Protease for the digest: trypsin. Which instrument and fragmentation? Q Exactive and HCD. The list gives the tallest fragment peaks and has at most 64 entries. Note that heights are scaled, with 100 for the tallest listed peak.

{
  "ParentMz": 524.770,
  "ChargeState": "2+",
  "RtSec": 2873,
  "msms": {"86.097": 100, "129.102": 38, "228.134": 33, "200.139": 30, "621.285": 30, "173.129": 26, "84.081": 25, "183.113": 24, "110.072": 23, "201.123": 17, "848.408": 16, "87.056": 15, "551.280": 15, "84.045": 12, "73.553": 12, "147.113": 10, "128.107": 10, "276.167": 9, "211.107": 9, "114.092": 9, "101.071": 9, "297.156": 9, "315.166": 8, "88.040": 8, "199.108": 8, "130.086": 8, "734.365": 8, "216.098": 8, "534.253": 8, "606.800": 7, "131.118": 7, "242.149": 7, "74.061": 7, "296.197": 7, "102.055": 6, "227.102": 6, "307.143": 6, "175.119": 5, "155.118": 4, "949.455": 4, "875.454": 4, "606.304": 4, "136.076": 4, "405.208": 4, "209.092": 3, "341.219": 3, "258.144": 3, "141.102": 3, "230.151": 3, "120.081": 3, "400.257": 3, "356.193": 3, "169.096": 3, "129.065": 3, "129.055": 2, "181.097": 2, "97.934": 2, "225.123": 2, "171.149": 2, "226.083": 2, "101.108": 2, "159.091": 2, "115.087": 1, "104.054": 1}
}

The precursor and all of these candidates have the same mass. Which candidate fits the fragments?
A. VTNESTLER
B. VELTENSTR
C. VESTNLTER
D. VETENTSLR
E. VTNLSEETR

VTNLSEETR, option E.

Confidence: 99%
Matched peaks: 74.061 is imm(T) | 84.045 is imm(E-H2O) | 86.097 is imm(L/I) | 87.056 is imm(N) | 102.055 is imm(E) | 173.129 is a_2 | 175.119 is y_1 | 183.113 is b_2-H2O | 200.139 is internal-NL-CO | 201.123 is b_2 | 216.098 is internal-TN | 228.134 is internal-NL | 276.167 is y_2 | 297.156 is b_3-H2O | 315.166 is b_3 | 405.208 is y_3 | 534.253 is y_4 | 621.285 is y_5 | 734.365 is y_6 | 848.408 is y_7 | 949.455 is y_8